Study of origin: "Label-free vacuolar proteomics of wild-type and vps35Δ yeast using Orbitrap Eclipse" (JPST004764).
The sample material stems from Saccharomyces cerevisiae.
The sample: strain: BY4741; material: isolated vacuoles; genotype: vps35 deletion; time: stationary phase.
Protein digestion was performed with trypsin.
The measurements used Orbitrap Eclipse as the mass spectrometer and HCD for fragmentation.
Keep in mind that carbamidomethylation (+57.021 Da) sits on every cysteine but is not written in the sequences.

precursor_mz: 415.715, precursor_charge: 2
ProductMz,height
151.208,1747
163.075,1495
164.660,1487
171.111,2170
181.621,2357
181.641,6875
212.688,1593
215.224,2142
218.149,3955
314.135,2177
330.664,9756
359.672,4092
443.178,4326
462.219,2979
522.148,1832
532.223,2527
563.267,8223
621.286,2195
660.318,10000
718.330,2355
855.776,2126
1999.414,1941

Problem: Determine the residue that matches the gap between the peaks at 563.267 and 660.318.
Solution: With a residue mass of 97.053, proline (P) matches the gap of 97.051.

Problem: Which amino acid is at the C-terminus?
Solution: K, that is, lysine.

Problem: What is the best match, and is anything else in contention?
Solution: AVPTDEAK
Match probability: 0.99
Other possibilities: none found

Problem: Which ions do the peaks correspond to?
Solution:
b2	171.111
y2	218.149
internal-PTD	314.135
y6^2+	330.664
internal-PTDE	443.178
y4	462.219
y5	563.267
y6	660.318